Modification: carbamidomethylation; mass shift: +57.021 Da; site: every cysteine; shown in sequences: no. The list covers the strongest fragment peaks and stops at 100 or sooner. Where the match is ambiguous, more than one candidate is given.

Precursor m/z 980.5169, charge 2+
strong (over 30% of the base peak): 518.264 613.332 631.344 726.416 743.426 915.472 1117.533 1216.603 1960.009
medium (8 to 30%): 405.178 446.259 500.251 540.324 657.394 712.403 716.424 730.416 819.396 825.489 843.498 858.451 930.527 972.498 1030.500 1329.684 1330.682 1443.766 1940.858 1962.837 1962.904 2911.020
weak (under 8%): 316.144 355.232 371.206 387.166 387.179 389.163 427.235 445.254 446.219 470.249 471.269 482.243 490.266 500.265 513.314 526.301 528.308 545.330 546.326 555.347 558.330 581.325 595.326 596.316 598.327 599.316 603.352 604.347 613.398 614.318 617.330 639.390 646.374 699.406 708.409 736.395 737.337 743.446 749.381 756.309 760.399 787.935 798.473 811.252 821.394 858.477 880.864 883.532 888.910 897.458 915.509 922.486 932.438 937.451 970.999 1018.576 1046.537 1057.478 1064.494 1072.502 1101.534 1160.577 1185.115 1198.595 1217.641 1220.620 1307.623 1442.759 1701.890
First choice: SVSMIILVSDGDPTVGEIK (confident)
Modifications: none
Formula: C85H146N20O30S
Calculated monoisotopic mass: 1959.0234 Da
Explained intensity: 59%
Observed mass: 1959.019 Da
Residues whose order the peaks leave open: S1-M4, G16-K19
Fragment assignments:
- 743.426: y7
- 1117.533: y11
- 631.344: b6
- 1216.603: y12
- 518.264: b5
- 726.416: b7-H2O
- 613.332: b6-H2O
- 915.472: y9
- 843.498: b8
- 825.489: b8-H2O
- 446.259: y4
- 1030.500: y10
- 500.251: b5-H2O
- 930.527: b9
- 858.451: y8
- 405.178: b4
- 1329.684: y13
- 387.166: b4-H2O
- 545.330: y5
- 603.352: a6
- 646.374: y6
- 490.266: a5
- 1198.595: y12-H2O
- 1442.759: y14
- 897.458: y9-H2O

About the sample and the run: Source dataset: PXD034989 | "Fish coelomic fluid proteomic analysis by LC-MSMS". The peptides result from digestion with trypsin. Run on timsTOF Pro.